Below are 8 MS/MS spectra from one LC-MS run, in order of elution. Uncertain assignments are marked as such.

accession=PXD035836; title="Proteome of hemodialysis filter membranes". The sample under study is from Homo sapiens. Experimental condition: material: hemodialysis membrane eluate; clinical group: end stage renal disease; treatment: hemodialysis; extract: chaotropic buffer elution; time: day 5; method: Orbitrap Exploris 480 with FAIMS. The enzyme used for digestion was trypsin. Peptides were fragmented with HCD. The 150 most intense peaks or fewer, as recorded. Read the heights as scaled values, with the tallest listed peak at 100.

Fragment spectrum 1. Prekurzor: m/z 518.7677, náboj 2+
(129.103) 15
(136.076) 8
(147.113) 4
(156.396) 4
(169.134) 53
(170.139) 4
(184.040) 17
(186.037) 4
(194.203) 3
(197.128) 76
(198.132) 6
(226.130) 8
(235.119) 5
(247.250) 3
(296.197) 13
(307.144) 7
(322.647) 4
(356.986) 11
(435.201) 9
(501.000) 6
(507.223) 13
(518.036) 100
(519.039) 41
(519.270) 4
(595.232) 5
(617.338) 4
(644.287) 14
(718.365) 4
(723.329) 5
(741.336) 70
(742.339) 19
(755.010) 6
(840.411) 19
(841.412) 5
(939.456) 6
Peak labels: 129.103 = y(1)-H2O | 147.113 = y(1) | 169.134 = a(2) | 170.139 = a(2) isotope | 197.128 = b(2) | 198.132 = b(2) isotope | 235.119 = internal PH | 296.197 = b(3) | 307.144 = y(2) | 322.647 = y(5)++ | 435.201 = internal PHAE | 507.223 = y(4) | 595.232 = internal PHAEC[Carbamidomethyl] | 644.287 = y(5) | 723.329 = y(6)-H2O | 741.336 = y(6) | 742.339 = y(6) isotope | 840.411 = y(7) | 841.412 = y(7) isotope
Shortlist: {"PVVPHAEC[Carbamidomethyl]K": "99%"}
Mods: carbamidomethylation on C8; Calculated monoisotopic mass: 1035.5172 Da; Protein match: Isoform 2 of Mannan-binding lectin serine protease 1 (MASP1, P48740-2); Peptide ends: one end was not made by the enzyme

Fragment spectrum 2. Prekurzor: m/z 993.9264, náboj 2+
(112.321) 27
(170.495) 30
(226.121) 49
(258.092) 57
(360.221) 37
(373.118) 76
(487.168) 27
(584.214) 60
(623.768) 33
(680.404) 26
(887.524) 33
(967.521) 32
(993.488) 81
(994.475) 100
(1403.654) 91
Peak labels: 258.092 = b(2) | 360.221 = y(3) | 373.118 = b(3) | 584.214 = b(5) | 1403.654 = y(12)
Shortlist: {"PC[Carbamidomethyl]DPNPC[Carbamidomethyl]QNDGIC[Carbamidomethyl]VNVK": "90%"}
Mods: carbamidomethylation on C2, carbamidomethylation on C7 and carbamidomethylation on C13; Calculated monoisotopic mass: 1985.8394 Da; Protein match: Meprin A subunit alpha (MEP1A, Q16819); Peptide ends: one end was not made by the enzyme

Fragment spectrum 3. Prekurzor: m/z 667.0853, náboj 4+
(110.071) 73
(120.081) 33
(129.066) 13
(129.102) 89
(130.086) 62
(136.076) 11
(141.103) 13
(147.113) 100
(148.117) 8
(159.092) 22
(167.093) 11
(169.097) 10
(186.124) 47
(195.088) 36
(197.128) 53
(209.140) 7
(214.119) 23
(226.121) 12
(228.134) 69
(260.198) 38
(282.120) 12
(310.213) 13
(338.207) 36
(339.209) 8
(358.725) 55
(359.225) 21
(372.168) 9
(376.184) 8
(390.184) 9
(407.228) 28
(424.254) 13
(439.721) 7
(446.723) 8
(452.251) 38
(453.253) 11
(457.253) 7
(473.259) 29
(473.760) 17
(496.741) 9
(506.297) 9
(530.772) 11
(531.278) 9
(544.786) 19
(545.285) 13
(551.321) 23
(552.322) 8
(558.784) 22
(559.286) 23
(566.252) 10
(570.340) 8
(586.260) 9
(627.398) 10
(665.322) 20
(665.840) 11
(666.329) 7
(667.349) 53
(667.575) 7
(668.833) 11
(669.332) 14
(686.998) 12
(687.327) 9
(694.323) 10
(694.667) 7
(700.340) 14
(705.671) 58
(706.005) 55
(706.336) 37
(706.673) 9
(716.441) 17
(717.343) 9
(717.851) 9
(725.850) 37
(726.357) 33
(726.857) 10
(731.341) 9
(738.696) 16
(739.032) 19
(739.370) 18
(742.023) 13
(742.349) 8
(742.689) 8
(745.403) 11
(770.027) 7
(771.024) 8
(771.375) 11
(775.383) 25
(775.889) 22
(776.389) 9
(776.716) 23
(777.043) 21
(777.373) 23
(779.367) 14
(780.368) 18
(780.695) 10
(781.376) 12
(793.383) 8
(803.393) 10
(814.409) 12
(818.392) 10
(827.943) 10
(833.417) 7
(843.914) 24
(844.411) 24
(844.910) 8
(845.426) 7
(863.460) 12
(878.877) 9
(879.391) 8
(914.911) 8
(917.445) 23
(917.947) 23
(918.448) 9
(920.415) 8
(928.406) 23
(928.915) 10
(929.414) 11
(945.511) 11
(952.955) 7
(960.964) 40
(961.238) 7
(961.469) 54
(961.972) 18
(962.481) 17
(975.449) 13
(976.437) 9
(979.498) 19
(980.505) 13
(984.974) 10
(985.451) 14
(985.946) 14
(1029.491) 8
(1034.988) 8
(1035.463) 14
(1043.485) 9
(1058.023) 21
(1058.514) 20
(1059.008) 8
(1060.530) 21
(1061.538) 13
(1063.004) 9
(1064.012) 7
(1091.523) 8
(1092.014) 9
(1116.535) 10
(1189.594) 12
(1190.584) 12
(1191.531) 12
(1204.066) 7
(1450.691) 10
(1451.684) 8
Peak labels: 110.071 = immonium H | 120.081 = immonium F | 129.102 = y(1)-H2O | 130.086 = y(1)-NH3 | 147.113 = y(1) | 148.117 = y(1) isotope | 167.093 = internal GH-CO | 186.124 = internal NV-CO | 195.088 = internal GH | 197.128 = a(2) | 214.119 = internal NV | 228.134 = internal IN | 260.198 = y(2) | 282.120 = internal GHS | 310.213 = a(3) | 338.207 = b(3) | 339.209 = b(3) isotope | 358.725 = y(6)++ | 359.225 = y(6)++ isotope | 372.168 = internal HSF | 407.228 = y(7)-H2O++ | 424.254 = a(4) | 452.251 = b(4) | 453.253 = b(4) isotope | 457.253 = internal NRSV | 473.259 = y(8)++ | 473.760 = y(8)++ isotope | 530.772 = y(9)++ | 531.278 = y(9)++ isotope | 551.321 = b(5) | 552.322 = b(5) isotope | 558.784 = b(10)++ | 559.286 = b(10)++ isotope | 668.833 = y(11)++ | 669.332 = y(11)++ isotope | 705.671 = y(18)+++ | 706.005 = y(18)+++ isotope | 706.336 = y(18)+++ 2nd isotope | 706.673 = y(18)+++ 3rd isotope | 716.441 = y(6) | 717.343 = y(12)-NH3++ | 717.851 = y(12)-NH3++ isotope | 725.850 = y(12)++ | 726.357 = y(12)++ isotope | 726.857 = y(12)++ 2nd isotope | 738.696 = y(19)+++ | 739.032 = y(19)+++ isotope | 739.370 = y(19)+++ 2nd isotope | 745.403 = b(7) | 775.383 = y(13)++ | 775.889 = y(13)++ isotope | 776.389 = y(13)++ 2nd isotope | 776.716 = y(20)+++ | 777.043 = y(20)+++ isotope | 777.373 = y(20)+++ 2nd isotope | 803.393 = b(14)++ | 814.409 = y(21)+++ | 843.914 = y(14)++ | 844.411 = y(14)++ isotope | 844.910 = y(14)++ 2nd isotope | 917.445 = y(15)++ | 917.947 = y(15)++ isotope | 918.448 = y(15)++ 2nd isotope | 945.511 = y(8) | 960.964 = y(16)++ | 961.469 = y(16)++ isotope | 961.972 = y(16)++ 2nd isotope | 962.481 = y(16)++ 3rd isotope | 975.449 = b(17)++ | 979.498 = b(9) | 980.505 = b(9) isotope | 1029.491 = y(17)++ | 1060.530 = y(9) | 1061.538 = y(9) isotope | 1189.594 = y(10) | 1450.691 = y(12) | 1451.684 = y(12) isotope
Shortlist: {"[Glu->pyro-Glu]-EIINVGHSFHVNFEDNDNRSVLK": "75%", "other": "25%"}

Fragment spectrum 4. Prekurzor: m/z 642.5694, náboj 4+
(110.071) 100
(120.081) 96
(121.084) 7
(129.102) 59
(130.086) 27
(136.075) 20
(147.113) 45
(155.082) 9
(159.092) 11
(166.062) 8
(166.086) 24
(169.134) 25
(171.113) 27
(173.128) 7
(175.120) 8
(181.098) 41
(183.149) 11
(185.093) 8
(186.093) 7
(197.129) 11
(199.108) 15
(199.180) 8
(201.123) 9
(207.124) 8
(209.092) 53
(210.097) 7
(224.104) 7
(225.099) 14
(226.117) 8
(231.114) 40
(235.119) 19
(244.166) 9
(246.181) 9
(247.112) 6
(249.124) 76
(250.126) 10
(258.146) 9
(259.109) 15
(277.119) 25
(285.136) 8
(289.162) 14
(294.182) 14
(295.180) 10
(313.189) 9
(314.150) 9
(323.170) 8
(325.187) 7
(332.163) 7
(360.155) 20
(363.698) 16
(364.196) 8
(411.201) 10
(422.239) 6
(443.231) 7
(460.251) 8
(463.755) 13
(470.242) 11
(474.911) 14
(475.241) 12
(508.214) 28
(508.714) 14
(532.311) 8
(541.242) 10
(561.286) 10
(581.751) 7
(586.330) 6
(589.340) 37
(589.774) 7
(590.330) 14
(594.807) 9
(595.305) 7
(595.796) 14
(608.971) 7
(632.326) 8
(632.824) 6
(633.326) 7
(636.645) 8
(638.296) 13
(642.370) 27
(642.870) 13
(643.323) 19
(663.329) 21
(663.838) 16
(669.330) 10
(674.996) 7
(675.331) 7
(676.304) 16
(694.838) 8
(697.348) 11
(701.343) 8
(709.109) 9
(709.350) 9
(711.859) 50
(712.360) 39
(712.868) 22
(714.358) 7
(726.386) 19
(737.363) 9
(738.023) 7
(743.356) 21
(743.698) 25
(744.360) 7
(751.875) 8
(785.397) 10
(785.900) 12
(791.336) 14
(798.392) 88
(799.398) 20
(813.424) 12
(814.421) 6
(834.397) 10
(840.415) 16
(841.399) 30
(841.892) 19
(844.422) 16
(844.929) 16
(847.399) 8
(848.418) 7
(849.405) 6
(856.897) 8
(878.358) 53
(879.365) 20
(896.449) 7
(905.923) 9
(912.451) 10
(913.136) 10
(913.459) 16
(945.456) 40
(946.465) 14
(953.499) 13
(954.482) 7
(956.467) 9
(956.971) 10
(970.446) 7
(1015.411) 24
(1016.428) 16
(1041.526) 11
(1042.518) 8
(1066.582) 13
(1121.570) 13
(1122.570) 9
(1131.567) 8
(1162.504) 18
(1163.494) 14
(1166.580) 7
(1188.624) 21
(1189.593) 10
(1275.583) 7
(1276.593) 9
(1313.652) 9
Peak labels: 110.071 = immonium H | 120.081 = immonium F | 121.084 = immonium F isotope | 175.120 = y(1) | 199.108 = a(2) | 209.092 = b(2)-H2O | 210.097 = b(2)-H2O isotope | 289.162 = y(2) | 411.201 = internal SHSV | 508.214 = y(9)++ | 508.714 = y(9)++ isotope | 581.751 = y(10)++ | 608.971 = y(16)+++ | 638.296 = y(11)++ | 669.330 = b(18)+++ | 676.304 = y(6) | 694.838 = y(12)++ | 714.358 = y(19)+++ | 743.356 = b(7) | 744.360 = b(7) isotope | 791.336 = y(7) | 798.392 = b(22)+++ | 844.422 = y(15)++ | 844.929 = y(15)++ isotope | 878.358 = y(8) | 879.365 = y(8) isotope | 956.467 = y(17)++ | 956.971 = y(17)++ isotope | 1015.411 = y(9) | 1162.504 = y(10) | 1275.583 = y(11) | 1276.593 = y(11) isotope
Shortlist: {"EPISTQSHSVLILFHSDNSGENR": "99%"}
Mods: none; Calculated monoisotopic mass: 2566.2412 Da; Protein match: Mannan-binding lectin serine protease 1 (MASP1, P48740); Peptide ends: one end was not made by the enzyme

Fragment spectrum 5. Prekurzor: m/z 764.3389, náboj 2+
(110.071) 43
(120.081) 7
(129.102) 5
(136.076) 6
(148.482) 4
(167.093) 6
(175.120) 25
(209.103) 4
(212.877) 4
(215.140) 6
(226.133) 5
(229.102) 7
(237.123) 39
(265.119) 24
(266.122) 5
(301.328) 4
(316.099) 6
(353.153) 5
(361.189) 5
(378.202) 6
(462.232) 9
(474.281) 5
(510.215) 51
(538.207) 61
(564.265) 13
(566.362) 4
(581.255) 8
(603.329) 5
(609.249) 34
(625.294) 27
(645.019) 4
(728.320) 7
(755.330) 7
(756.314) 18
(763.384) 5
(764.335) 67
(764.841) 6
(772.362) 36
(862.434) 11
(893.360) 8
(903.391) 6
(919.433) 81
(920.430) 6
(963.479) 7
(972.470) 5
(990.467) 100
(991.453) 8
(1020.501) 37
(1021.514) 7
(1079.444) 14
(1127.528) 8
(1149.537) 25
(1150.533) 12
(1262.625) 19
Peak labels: 110.071 = immonium H | 120.081 = immonium F | 136.076 = immonium Y | 175.120 = y(1) | 209.103 = internal HA | 229.102 = a(2) | 237.123 = internal YT-CO | 265.119 = internal YT | 266.122 = internal YT isotope | 462.232 = y(4) | 510.215 = a(5) | 538.207 = b(5) | 564.265 = y(9)++ | 609.249 = b(6) | 625.294 = y(5) | 728.320 = a(7) | 755.330 = precursor-H2O++ | 756.314 = b(7) | 764.335 = precursor++ | 764.841 = precursor++ isotope | 772.362 = y(6) | 903.391 = b(8) | 919.433 = y(7) | 920.430 = y(7) isotope | 990.467 = y(8) | 1127.528 = y(9)
Shortlist: {"C[Pyro-carbamidomethyl]ISGHAFFYTGER": "70%", "other": "30%"}

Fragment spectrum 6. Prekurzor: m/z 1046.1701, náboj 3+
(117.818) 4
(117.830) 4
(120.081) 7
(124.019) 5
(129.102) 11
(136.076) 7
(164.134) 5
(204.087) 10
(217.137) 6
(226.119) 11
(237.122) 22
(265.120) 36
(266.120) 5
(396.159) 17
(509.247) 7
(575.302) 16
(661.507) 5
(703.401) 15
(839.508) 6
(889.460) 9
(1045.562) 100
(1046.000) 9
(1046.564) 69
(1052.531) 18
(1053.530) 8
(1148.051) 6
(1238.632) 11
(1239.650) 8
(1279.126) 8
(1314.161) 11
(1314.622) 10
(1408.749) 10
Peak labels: 120.081 = immonium F | 129.102 = y(1)-H2O | 136.076 = immonium Y | 237.122 = a(2) | 265.120 = b(2) | 266.120 = b(2) isotope | 396.159 = b(3) | 509.247 = b(4) | 575.302 = y(5) | 703.401 = y(6) | 889.460 = y(8) | 1052.531 = y(9) | 1053.530 = y(9) isotope | 1148.051 = y(20)++ | 1238.632 = y(11) | 1279.126 = y(22)++ | 1314.622 = y(23)++ | 1408.749 = y(13)
Shortlist: {"TYMLAFDVN[Deamidated]DEKNWGLSVYADKPETTK": "45%", "TYMLAFDVNDEKN[Deamidated]WGLSVYADKPETTK": "35%", "other": "20%"}

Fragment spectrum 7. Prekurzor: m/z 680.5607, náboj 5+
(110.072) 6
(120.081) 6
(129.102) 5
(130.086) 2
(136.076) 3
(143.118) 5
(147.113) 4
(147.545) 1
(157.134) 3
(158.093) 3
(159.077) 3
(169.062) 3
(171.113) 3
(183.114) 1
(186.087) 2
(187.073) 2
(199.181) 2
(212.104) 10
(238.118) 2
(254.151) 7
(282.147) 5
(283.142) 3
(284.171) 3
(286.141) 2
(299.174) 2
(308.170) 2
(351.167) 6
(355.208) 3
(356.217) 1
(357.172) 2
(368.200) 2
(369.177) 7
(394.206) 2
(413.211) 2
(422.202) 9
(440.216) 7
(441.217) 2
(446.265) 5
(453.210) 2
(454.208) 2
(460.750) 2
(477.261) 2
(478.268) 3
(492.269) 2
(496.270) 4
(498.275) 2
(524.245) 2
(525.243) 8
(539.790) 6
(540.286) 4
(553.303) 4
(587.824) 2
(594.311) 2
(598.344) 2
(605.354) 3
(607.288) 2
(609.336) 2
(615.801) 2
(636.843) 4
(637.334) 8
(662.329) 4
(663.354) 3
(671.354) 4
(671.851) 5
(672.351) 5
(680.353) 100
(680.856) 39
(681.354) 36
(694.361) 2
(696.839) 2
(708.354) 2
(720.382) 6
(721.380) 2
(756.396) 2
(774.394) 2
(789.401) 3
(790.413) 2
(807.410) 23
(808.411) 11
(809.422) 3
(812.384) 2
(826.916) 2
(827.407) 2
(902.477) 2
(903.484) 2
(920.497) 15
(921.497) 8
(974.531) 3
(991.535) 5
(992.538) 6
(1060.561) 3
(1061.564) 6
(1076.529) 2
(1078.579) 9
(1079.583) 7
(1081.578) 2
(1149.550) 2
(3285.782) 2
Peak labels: 129.102 = y(1)-H2O | 130.086 = y(1)-NH3 | 147.113 = y(1) | 158.093 = a(2) | 169.062 = b(2)-NH3 | 186.087 = b(2) | 254.151 = internal GPV | 283.142 = b(3) | 369.177 = internal GPVD | 460.750 = b(9)++ | 496.270 = b(5) | 539.790 = b(11)++ | 789.401 = b(8)-H2O | 807.410 = b(8) | 808.411 = b(8) isotope | 809.422 = b(8) 2nd isotope | 902.477 = y(26)+++ | 903.484 = b(9)-NH3 | 920.497 = b(9) | 921.497 = b(9) isotope | 1060.561 = b(11)-H2O | 1061.564 = b(11)-H2O isotope | 1078.579 = b(11) | 1079.583 = b(11) isotope
Shortlist: {"GQPRGPVDLSATEALGPLSN[Deamidated]AMVLQPPAPMPRK isolated at M+2": "60%", "GQPRGPVDLSATEALGPLSNAMVLQ[Deamidated]PPAPMPRK isolated at M+2": "15%", "GQPRGPVDLSATEALGPLSNAMVLQPPAPMPRK isolated at M+3": "15%"}
Protein match: Arf-GAP with SH3 domain, ANK repeat and PH domain-containing protein 2 (ASAP2, O43150)

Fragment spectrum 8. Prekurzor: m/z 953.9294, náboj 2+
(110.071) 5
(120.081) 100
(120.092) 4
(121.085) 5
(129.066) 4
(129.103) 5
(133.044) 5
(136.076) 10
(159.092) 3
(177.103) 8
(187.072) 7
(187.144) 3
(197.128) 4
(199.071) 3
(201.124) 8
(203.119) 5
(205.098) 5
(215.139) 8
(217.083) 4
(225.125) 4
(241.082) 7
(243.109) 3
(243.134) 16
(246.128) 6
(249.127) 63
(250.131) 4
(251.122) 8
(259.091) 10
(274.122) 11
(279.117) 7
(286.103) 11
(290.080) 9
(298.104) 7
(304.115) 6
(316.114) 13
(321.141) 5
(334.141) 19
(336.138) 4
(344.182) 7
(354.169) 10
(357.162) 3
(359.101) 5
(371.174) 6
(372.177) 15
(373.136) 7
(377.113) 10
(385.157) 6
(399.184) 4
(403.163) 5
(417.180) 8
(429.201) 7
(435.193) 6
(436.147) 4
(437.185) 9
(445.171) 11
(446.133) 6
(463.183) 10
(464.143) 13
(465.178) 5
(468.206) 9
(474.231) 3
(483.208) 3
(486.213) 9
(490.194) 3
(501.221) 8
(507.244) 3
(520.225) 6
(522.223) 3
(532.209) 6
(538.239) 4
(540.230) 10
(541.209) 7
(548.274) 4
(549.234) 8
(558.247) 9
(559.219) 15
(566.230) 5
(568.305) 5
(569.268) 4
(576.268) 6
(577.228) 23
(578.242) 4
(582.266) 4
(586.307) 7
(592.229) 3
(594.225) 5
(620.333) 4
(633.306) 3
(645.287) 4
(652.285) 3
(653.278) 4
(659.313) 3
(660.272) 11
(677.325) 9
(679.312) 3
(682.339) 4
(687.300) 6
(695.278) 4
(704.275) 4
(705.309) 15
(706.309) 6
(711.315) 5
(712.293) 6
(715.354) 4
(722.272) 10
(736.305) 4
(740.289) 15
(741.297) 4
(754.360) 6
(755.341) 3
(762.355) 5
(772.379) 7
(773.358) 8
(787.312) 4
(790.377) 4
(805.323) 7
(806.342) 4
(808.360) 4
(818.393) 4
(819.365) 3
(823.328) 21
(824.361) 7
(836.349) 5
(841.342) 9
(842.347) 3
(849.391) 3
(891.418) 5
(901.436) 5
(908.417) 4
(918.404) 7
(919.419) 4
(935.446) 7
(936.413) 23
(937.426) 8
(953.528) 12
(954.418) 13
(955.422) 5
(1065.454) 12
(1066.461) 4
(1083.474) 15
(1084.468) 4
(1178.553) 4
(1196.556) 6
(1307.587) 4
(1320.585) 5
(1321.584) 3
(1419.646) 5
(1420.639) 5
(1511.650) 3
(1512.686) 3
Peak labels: 120.081 = immonium F | 121.085 = immonium F isotope | 133.044 = immonium C(cam) | 136.076 = immonium Y | 249.127 = y(2) | 250.131 = y(2) isotope | 286.103 = b(3)-H2O | 298.104 = internal EEG-H2O | 304.115 = b(3) | 316.114 = internal EEG | 334.141 = internal EGF | 336.138 = internal GFM | 344.182 = internal TIE | 354.169 = internal ELE-H2O | 359.101 = internal SEC[Carbamidomethyl]-H2O | 372.177 = internal ELE | 377.113 = internal SEC[Carbamidomethyl] | 385.157 = internal EC[Carbamidomethyl]L-H2O | 403.163 = internal EC[Carbamidomethyl]L | 429.201 = internal LEEG | 437.185 = internal C[Carbamidomethyl]LY | 446.133 = b(4)-H2O | 463.183 = internal EEGF | 464.143 = b(4) | 465.178 = internal EGFM | 501.221 = internal ELEE | 507.244 = internal YTIE | 549.234 = a(5) | 559.219 = b(5)-H2O | 566.230 = internal EC[Carbamidomethyl]LY | 577.228 = b(5) | 582.266 = y(5) | 711.315 = y(6) | 722.272 = b(6)-H2O | 740.289 = b(6) | 741.297 = b(6) isotope | 823.328 = b(7)-H2O | 841.342 = b(7) | 842.347 = b(7) isotope | 936.413 = b(8)-H2O | 1065.454 = b(9)-H2O | 1066.461 = b(9)-H2O isotope | 1083.474 = b(9) | 1084.468 = b(9) isotope | 1178.553 = b(10)-H2O | 1196.556 = b(10) | 1307.587 = b(11)-H2O | 1511.650 = b(13)
Shortlist: {"SSEC[Carbamidomethyl]LYTIELEEGFMV": "99%"}
Mods: carbamidomethylation on C4; Calculated monoisotopic mass: 1905.8376 Da; Protein match: Mannan-binding lectin serine protease 1 (MASP1, P48740); Peptide ends: one end was not made by the enzyme